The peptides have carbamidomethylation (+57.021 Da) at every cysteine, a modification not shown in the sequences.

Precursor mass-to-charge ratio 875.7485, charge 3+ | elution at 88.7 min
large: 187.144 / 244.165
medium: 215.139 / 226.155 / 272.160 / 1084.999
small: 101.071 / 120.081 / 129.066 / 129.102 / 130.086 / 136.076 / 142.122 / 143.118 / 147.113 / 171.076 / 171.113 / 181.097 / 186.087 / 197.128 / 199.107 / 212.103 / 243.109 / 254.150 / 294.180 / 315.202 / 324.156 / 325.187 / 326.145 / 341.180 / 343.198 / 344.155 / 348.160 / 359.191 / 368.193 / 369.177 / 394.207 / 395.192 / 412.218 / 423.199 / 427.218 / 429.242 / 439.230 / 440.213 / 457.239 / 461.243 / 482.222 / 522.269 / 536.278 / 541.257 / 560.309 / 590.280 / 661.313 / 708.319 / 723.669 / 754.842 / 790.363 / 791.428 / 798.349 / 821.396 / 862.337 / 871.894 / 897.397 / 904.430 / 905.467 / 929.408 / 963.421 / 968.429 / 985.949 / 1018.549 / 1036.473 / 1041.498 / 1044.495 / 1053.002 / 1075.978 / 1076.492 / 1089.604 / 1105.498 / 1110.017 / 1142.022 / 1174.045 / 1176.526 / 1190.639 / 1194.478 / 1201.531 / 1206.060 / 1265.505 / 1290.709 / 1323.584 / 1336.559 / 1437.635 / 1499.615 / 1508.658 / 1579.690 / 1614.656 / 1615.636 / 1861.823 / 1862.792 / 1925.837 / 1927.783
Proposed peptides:
#1 TIGANPTLDYAANFAHM(+15.99)LGYEDPK [almost certain, 99%]
Modifications: oxidation on M17; Chemical formula: C117H173N29O38S; Calculated monoisotopic mass: 2624.2217 Da; Precursor mass error: +0.7 ppm; Protein match: Citrate synthase (AXG93_4776s1100, A0A176VS79); Residues: 224-247; Precursor neutral mass: 2624.224 Da; Order not fixed by the main ion series: T1-I2, N13-F14, G19-E21
Marked peaks:
int(GA-CO) 101.07
immonium F 120.08
int(GA) 129.07
y1-H2O 129.10
y1-NH3 130.09
immonium Y 136.08
int(IG-CO) 143.12
y1 147.11
int(IG) 171.11
int(PT-H2O) 181.10
int(AN) 186.09
a2 187.14
b2-H2O 197.13
int(PT) 199.11
int(NP) 212.10
b2 215.14
y2-H2O 226.16
int(GAN) 243.11
y2 244.17
b3-H2O 254.15
b3 272.16
a4 315.20
b4-H2O 325.19
y3-H2O 341.18
b4 343.20
y3 359.19
int(PTLD) 427.22
a5 429.24
b5-H2O 439.23
b5-NH3 440.21
b5 457.24
b6-H2O 536.28
int(PTLDY) 590.28
int(PTLDYA) 661.31
y6 708.32
y13++ 754.84
y14++ 790.36
y7 821.40
y15++ 871.89
y16++ 929.41
y8 968.43
y17++ 985.95
y18++ 1036.47
y9-CH4SO 1041.50
y19-CH4SO++ 1053.00
y19-NH3++ 1076.49
y19++ 1085.00
y9 1105.50
y20-CH4SO++ 1110.02
y20++ 1142.02
y22-CH4SO++ 1174.05
y10 1176.53
y22++ 1206.06
y12 1437.64
Probably mixed in: SLM(+15.99)LVTALNPVIGYDK, 2+, precursor 875.48. Ions: b3 348.16, b4 461.24, y4 482.22, b5 560.31, y7 791.43, y8 905.47, y9 1018.55, y11 1190.64

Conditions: Sample species: Marchantia polymorpha. Sample conditions: run type: fraction series; material: thallus with rhizoids; pooled conditions: Tak-1, Tak-2, Mpfer-1, Mpmri-1; extract: strong cation exchange fractionation; fraction: SCX fraction 7. Peptides were generated by digestion with trypsin. For these measurements the instrument was Q Exactive Plus and fragmentation was done by HCD.